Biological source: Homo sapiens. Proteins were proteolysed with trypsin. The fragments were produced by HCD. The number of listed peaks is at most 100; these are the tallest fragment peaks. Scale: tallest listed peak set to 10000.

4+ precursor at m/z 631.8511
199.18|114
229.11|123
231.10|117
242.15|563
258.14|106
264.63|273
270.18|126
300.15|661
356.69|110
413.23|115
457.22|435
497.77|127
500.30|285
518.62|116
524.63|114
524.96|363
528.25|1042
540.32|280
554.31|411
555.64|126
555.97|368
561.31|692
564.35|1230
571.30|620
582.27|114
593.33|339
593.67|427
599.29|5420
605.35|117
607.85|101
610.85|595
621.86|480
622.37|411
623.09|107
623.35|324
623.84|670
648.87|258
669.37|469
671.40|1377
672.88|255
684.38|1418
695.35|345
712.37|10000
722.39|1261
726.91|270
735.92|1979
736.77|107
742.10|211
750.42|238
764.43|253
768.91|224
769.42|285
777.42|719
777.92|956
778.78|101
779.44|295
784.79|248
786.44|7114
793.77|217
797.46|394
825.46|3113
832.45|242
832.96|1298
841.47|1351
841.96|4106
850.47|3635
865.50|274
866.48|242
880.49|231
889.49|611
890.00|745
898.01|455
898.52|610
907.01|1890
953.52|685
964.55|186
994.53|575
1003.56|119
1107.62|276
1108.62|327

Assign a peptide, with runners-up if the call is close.
[Carbamyl]-EQRAAILQTEVDALRLRLEEK [99%]

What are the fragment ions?
564.35: y9++
621.86: y10++
671.40: y11++
735.92: y12++
786.44: y13++
524.63: y13+++
850.47: y14++
907.01: y15++
742.10: y19+++
784.79: y20+++
457.22: b3
229.11: b3++
528.25: b4
264.63: b4++
599.29: b5
300.15: b5++
712.37: b6
356.69: b6++
825.46: b7
413.23: b7++
953.52: b8
750.42: b19+++
258.14: y2-H2O
726.91: y12-H2O++
777.92: y13-NH3++
841.47: y14-H2O++
841.96: y14-NH3++
898.01: y15-H2O++
582.27: b5-NH3
695.35: b6-NH3
571.30: a5
684.38: a6
797.46: a7
231.10: internal-TE
242.15: internal-LQ
898.52: y15-H2O++ 13C

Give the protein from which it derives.
ERC protein 2 (ERC2, O15083), residues 482 to 502 (not unique: other genes encoding it, 1).